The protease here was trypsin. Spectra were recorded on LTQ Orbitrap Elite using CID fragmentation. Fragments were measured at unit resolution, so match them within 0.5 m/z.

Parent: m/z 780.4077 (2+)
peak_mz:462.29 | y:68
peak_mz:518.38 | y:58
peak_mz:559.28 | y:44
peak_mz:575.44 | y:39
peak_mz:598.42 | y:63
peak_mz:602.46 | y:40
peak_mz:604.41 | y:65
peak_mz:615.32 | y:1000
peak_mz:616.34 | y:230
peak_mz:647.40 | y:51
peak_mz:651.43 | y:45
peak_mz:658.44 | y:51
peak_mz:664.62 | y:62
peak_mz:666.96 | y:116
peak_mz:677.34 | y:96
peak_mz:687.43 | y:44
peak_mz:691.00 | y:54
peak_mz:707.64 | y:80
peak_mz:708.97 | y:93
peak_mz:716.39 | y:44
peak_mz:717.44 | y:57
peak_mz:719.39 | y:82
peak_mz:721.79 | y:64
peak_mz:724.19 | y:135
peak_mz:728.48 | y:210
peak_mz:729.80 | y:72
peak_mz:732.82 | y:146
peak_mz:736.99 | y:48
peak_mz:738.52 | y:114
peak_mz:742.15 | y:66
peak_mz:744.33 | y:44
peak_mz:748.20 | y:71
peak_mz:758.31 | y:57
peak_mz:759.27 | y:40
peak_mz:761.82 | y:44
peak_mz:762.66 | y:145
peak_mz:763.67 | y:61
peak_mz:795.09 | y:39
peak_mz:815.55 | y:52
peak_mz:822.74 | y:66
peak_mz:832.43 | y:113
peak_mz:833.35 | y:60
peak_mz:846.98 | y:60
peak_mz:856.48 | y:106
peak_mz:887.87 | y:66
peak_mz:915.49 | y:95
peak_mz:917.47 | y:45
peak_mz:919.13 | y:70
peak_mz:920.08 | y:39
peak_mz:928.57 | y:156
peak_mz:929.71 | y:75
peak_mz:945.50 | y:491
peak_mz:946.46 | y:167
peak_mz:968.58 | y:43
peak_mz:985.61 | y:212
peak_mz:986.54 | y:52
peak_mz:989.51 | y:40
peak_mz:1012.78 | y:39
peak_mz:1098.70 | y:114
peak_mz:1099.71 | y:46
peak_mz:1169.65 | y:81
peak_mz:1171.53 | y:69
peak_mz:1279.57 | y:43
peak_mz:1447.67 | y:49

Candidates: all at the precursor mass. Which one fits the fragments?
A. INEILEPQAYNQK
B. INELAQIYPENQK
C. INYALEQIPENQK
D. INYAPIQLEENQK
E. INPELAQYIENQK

INYALEQIPENQK (C).

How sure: 99%
Assignments:
  462.29 b4+
  518.38 y4+
  575.44 b5+
  615.32 y5+
  616.34 y5+ isotope
  666.96 y11++
  687.43 b6-NH3+
  724.19 y12++
  728.48 y6+
  832.43 b7+
  833.35 b7+ isotope
  856.48 y7+
  928.57 b8-NH3+
  929.71 b8-NH3+ isotope
  945.50 b8+
  946.46 b8+ isotope
  968.58 y8-NH3+
  985.61 y8+
  986.54 y8+ isotope
  1098.70 y9+
  1099.71 y9+ isotope
  1169.65 y10+
  1171.53 b10+